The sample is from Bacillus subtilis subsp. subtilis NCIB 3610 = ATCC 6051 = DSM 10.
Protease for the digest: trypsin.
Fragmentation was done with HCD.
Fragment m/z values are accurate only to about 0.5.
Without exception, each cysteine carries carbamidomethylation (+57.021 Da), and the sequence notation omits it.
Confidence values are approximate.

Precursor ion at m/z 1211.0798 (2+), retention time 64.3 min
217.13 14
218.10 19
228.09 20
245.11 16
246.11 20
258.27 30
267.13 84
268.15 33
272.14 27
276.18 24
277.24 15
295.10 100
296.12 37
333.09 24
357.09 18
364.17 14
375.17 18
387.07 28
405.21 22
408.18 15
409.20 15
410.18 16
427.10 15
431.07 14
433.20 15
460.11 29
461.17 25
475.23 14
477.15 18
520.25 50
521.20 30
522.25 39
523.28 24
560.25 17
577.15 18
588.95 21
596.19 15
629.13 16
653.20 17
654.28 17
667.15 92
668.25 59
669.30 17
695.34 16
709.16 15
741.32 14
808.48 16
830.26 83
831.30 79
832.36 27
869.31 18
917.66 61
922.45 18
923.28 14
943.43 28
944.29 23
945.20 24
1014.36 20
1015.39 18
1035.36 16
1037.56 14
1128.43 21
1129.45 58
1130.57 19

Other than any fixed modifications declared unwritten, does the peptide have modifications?
No reportable modification.

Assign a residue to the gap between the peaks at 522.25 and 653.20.
The spacing comes out at 130.95. That corresponds to methionine (M), residue mass 131.04.

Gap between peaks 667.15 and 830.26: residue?
Gap of 163.11 observed, consistent with residue mass 163.06 for tyrosine (Y).

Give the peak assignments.
- 267.13: a2
- 276.18: y2
- 295.10: b2
- 405.21: y3
- 408.18: b3
- 520.25: y4
- 522.25: b4
- 653.20: b5
- 667.15: y5
- 830.26: y6
- 922.45: b8-NH3
- 943.43: y7
- 1014.36: y8
- 1035.36: b9-NH3
- 1128.43: y9

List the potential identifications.
FFLNMNDGIIQNALYFDEEK
Confidence: confident

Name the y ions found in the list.
y2, y3, y4, y5, y6, y7, y8 and y9.

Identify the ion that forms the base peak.
The peak at m/z 295.10 comes from b2, that is, the first 2 residues (FF), charge 1+.

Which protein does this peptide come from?
Uncharacterized HTH-type transcriptional regulator YfiR (yfiR, O31560), residues 163 to 182.